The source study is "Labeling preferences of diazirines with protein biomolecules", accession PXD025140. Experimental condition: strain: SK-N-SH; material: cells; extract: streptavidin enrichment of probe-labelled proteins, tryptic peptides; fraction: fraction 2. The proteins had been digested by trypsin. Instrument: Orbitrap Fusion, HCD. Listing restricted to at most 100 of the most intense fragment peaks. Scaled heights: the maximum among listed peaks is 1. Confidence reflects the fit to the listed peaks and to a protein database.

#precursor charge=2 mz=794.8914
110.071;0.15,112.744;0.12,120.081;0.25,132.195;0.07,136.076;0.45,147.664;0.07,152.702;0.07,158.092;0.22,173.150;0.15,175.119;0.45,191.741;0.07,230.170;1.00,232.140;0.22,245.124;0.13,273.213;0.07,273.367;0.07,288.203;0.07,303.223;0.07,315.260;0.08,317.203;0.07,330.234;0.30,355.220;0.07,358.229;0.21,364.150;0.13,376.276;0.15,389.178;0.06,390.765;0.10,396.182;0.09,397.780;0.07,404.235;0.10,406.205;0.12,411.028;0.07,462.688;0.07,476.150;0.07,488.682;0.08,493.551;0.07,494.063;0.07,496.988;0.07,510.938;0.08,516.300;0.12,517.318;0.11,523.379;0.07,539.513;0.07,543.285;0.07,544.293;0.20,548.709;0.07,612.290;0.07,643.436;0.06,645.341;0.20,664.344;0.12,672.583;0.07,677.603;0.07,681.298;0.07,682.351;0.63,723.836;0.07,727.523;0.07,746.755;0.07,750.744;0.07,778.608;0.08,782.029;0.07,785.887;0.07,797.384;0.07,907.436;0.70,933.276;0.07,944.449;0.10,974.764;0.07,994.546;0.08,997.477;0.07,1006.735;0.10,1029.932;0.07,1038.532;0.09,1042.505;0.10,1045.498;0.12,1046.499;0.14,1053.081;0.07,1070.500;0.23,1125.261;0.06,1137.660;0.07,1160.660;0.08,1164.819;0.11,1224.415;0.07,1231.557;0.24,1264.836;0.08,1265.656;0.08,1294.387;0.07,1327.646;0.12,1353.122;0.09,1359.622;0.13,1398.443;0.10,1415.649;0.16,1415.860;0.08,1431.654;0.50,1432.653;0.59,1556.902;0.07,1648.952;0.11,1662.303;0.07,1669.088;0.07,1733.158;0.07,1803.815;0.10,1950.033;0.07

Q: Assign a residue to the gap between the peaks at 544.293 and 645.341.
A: Here the gap is 101.048, a match for threonine (T) with its residue mass of 101.048.

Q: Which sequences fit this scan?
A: [TMT6plex]-QGETFDYIGSSR, near certain, 99%

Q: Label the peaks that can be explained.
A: 120.081 immonium F, 136.076 immonium Y, 158.092 y(1)-NH3, 175.119 y(1), 230.170 whole tag, 245.124 y(2)-NH3, 330.234 a(1), 358.229 b(1), 364.150 int. TFD, 389.178 y(4)-NH3, 406.205 y(4), 516.300 a(3), 544.293 b(3), 645.341 b(4), 664.344 y(6)-H2O, 682.351 y(6), 785.887 precursor-H2O(2+), 797.384 y(7), 907.436 b(6), 944.449 y(8), 1042.505 a(7), 1045.498 y(9), 1046.499 y(9) M+1, 1070.500 b(7), 1231.557 y(11), 1327.646 b(10)

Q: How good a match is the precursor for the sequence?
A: Compared with the calculated m/z (794.8939), the error amounts to -3.1 ppm.

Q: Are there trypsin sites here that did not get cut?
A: Missed cleavages: none.